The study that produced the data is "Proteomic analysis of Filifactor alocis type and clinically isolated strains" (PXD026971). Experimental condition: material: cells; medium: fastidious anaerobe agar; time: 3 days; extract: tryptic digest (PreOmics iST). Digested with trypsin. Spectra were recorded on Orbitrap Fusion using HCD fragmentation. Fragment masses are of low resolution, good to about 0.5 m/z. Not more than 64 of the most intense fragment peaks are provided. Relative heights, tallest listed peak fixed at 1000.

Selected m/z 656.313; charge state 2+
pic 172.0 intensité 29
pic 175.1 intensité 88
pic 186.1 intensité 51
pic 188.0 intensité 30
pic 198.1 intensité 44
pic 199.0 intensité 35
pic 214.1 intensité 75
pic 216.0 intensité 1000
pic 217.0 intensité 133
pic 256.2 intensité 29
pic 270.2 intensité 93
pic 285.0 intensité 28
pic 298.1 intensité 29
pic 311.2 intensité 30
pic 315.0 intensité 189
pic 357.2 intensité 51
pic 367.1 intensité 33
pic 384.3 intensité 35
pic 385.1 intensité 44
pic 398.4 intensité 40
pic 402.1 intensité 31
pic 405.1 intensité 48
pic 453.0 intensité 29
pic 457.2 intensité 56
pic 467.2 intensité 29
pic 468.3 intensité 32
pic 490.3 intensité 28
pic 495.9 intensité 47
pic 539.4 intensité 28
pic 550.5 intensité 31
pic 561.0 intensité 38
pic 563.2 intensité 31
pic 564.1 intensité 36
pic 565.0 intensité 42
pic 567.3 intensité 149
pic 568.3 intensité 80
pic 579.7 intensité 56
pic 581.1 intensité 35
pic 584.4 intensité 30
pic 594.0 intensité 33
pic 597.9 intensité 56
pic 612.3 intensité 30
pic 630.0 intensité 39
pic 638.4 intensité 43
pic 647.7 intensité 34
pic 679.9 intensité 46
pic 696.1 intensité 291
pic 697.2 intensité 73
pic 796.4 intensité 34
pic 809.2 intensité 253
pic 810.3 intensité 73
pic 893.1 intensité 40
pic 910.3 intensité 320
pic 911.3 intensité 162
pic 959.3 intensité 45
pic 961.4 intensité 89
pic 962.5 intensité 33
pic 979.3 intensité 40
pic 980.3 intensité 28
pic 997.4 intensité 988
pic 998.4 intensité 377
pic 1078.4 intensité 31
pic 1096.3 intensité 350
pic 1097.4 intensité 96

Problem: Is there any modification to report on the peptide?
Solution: None.

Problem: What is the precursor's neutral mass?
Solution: The value is 1310.611 Da, the product of (m/z − 1.00728) and 2.

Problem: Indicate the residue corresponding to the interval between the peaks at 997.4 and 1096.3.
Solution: Delta = 98.9; match: valine (V) (residue mass 99.1).

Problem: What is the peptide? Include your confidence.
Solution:
- TNVSTLEYNDR - 99%

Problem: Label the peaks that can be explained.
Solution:
- y1, 175.1
- a2, 188.0
- b2-H2O, 198.1
- b2, 216.0
- b3-NH3, 298.1
- b3, 315.0
- b4-NH3, 385.1
- b4, 402.1
- y4, 567.3
- y5, 696.1
- y5 iso1, 697.2
- y6, 809.2
- y6 iso1, 810.3
- y7, 910.3
- y7 iso1, 911.3
- y8-H2O, 979.3
- y8, 997.4
- y8 iso1, 998.4
- y9-H2O, 1078.4
- y9, 1096.3
- y9 iso1, 1097.4

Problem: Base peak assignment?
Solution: m/z 216.0 is assigned as b2, that is, the first 2 residues (TN), charge 1+.

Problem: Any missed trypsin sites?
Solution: It has none.